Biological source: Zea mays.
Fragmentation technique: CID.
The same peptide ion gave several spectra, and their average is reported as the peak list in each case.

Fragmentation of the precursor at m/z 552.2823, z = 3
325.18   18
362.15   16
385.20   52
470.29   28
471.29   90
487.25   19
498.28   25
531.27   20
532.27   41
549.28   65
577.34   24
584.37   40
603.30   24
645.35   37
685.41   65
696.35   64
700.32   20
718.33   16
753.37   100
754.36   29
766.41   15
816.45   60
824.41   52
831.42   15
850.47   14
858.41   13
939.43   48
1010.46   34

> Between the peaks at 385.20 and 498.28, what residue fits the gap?
The two peaks differ by 113.08; this matches leucine or isoleucine (L/I), residue mass 113.08.

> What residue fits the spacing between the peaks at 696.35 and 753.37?
Measured gap 57.02 versus residue mass 57.02: a match to glycine (G).

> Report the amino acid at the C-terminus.
K = lysine.

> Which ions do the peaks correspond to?
549.28 is y5, 696.35 is y6, 753.37 is y7, 824.41 is y8, 939.43 is y9, 1010.46 is y10, 700.32 is y13^2, 385.20 is b4, 498.28 is b5, 645.35 is b6, 831.42 is b8, 531.27 is y5-H2O, 470.29 is a5, 754.36 is y7 M+1

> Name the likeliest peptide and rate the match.
AIAEIFADAGFSDVTK
Posterior probability: 0.99

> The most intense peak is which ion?
The peak at m/z 753.37 belongs to y7, i.e. the last 7 residues (GFSDVTK), charge 1+.

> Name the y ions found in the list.
y5, y6, y7, y8, y9, y10 and y13.

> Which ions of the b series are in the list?
b4, b5, b6 and b8.

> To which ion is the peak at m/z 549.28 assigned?
m/z 549.28 is identified as y5, representing the last 5 residues (SDVTK), charge 1+.